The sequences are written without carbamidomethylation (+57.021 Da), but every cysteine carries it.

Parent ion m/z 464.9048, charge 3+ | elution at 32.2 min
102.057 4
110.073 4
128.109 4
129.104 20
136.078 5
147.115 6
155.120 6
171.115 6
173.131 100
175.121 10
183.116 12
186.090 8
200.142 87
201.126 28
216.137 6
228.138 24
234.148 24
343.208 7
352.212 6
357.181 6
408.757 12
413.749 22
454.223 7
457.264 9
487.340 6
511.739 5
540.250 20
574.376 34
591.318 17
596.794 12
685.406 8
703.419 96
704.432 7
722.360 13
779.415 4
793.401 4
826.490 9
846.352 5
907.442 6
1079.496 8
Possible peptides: {"SIIGDGGAMGGKDSK": "99%"}
Modified residues: none | Precursor mass error: +15.1 ppm | Share of listed intensity explained: 44% | Bond coverage: 9 of 14 | Protein: Proline--tRNA ligase (proS, A0AAW8RAA0) | Residues: 194-208 | Neutral mass: 1391.693 Da | Stretches of unproven order: S1-I2, G10-D13
Ions assigned: 173.131 is a2; 201.126 is b2; 234.148 is y2; 129.104 is y1-H2O; 540.250 is y12^2; 591.318 is y6; 722.360 is y7; 596.794 is y13^2; 183.116 is b2-H2O; 186.090 is int GGA; 1079.496 is y12; 454.223 is y10^2; 907.442 is y10; 147.115 is y1; 216.137 is y2-H2O; 511.739 is y11^2; 793.401 is y8

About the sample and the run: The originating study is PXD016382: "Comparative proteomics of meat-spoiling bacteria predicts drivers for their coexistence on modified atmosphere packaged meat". Conditions of this sample: material: bacterial cells; medium: meat simulation medium; time: exponential growth phase. The proteins underwent trypsin digestion. The instrument was Q Exactive HF-X, and the fragmentation method was HCD.